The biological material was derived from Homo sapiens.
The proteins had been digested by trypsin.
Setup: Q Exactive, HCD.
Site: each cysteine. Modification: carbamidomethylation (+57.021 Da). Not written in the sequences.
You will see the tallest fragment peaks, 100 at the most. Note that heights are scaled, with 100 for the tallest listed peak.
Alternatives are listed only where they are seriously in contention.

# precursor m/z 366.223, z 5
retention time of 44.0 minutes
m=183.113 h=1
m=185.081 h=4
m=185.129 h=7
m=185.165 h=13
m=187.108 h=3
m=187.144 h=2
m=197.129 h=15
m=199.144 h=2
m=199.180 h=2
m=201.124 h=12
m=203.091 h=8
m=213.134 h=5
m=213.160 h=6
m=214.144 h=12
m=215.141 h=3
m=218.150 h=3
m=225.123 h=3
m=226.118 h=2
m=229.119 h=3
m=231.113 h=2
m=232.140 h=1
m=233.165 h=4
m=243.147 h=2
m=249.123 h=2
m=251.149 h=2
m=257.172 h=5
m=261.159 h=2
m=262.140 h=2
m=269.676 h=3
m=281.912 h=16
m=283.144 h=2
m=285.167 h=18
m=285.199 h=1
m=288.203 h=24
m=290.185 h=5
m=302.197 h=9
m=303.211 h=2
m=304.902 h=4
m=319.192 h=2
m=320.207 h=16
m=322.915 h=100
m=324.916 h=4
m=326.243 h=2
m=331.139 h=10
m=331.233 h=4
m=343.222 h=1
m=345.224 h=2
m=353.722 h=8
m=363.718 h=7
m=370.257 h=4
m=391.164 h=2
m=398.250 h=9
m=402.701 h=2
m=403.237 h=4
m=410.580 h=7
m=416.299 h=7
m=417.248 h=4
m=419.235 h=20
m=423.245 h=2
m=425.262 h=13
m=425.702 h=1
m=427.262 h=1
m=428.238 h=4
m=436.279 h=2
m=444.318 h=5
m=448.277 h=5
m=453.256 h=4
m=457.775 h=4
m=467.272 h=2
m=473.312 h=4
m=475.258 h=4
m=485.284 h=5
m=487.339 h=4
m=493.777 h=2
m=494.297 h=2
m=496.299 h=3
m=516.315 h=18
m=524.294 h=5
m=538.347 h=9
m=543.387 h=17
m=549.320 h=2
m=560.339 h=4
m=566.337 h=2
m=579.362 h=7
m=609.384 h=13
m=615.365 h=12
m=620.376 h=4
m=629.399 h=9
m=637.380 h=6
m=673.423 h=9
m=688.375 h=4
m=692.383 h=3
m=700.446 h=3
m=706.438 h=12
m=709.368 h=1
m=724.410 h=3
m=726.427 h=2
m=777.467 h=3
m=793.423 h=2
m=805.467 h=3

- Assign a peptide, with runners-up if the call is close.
  RQLSLARPQAPALHLR, 0.99

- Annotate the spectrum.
  213.134 is y3 2+, 243.147 is b4 2+, 257.172 is a2, 269.676 is y4 2+, 285.167 is b2, 288.203 is y2, 353.722 is y6 2+, 370.257 is a3, 398.250 is b3, 410.580 is y11 3+, 425.262 is y3, 448.277 is y12 3+, 453.256 is internal-ARPQ, 467.272 is b4-H2O, 485.284 is b4, 538.347 is y4, 609.384 is y5, 615.365 is y11 2+, 706.438 is y6, 777.467 is y7